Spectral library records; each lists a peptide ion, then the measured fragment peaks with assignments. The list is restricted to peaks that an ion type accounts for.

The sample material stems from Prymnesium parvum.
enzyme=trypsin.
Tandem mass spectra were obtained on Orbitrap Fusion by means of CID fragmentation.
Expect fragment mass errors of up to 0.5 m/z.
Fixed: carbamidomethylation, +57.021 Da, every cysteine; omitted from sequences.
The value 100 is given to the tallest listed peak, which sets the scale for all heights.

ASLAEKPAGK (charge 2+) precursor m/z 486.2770
picco 147.1: 3 "y1"
picco 204.1: 2 "y2"
picco 254.1: 15 "b3-H2O"
picco 257.1: 3 "y3-H2O"
picco 258.2: 3 "y3-NH3"
picco 272.2: 100 "b3"
picco 275.2: 3 "y3"
picco 343.3: 6 "b4"
picco 372.3: 17 "y4"
picco 373.1: 3 "y4 13C"
picco 407.3: 27 "y8++"
picco 450.7: 12 "y9++"
picco 454.3: 5 "b5-H2O"
picco 472.3: 4 "b5"
picco 477.3: 21 "p-H2O++"
picco 500.3: 10 "y5"
picco 629.4: 22 "y6"
picco 700.4: 30 "y7"
picco 813.5: 5 "y8"
Probability: 99%

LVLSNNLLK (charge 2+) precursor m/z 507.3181
picco 185.2: 24 "a2"
picco 213.2: 33 "b2"
picco 260.2: 2 "y2"
picco 326.3: 6 "b3"
picco 401.3: 10 "y7++"
picco 487.3: 3 "y4"
picco 498.2: 29 "p-H2O++"
picco 601.4: 4 "y5"
picco 688.4: 19 "y6"
picco 754.5: 2 "b7"
picco 801.5: 100 "y7"
picco 850.5: 2 "b8-NH3"
picco 867.6: 3 "b8"
Probability: 99%

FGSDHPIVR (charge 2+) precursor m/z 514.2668
picco 175.2: 16 "y1"
picco 205.1: 8 "b2"
picco 292.1: 4 "b3"
picco 311.3: 13 "y5++"
picco 387.2: 3 "y3"
picco 389.2: 8 "b4-H2O"
picco 407.1: 27 "b4"
picco 408.1: 5 "b4 13C"
picco 412.2: 18 "y7++"
picco 440.7: 19 "y8++"
picco 484.4: 100 "y4"
picco 485.3: 29 "y4 13C"
picco 505.3: 48 "p-H2O++"
picco 526.3: 7 "b5-H2O"
picco 544.2: 50 "b5"
picco 545.3: 16 "b5 13C"
picco 621.4: 45 "y5"
picco 622.4: 16 "y5 13C"
picco 754.4: 6 "b7"
picco 755.4: 2 "b7 13C"
picco 823.4: 6 "y7"
picco 853.4: 13 "b8"
picco 854.4: 7 "b8 13C"
Probability: 99%

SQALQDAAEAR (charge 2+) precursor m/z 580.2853
picco 175.2: 3 "y1"
picco 198.1: 3 "b2-H2O"
picco 199.1: 6 "b2-NH3"
picco 216.1: 39 "b2"
picco 246.2: 19 "y2"
picco 270.1: 3 "b3-NH3"
picco 287.2: 48 "b3"
picco 357.3: 3 "y3-H2O"
picco 372.2: 14 "a4"
picco 375.3: 38 "y3"
picco 382.2: 3 "b4-H2O"
picco 400.3: 34 "b4"
picco 446.2: 26 "y4"
picco 499.4: 3 "y5-H2O"
picco 510.3: 5 "b5-H2O"
picco 511.2: 5 "b5-NH3"
picco 517.3: 20 "y5"
picco 528.3: 16 "b5"
picco 571.3: 55 "p-H2O++"
picco 632.3: 57 "y6"
picco 643.2: 10 "b6"
picco 686.4: 11 "a7"
picco 696.4: 5 "b7-H2O"
picco 714.3: 9 "b7"
picco 742.4: 3 "y7-H2O"
picco 743.3: 3 "y7-NH3"
picco 760.4: 92 "y7"
picco 767.4: 6 "b8-H2O"
picco 785.4: 23 "b8"
picco 873.5: 44 "y8"
picco 914.4: 15 "b9"
picco 944.5: 100 "y9"
Probability: 99%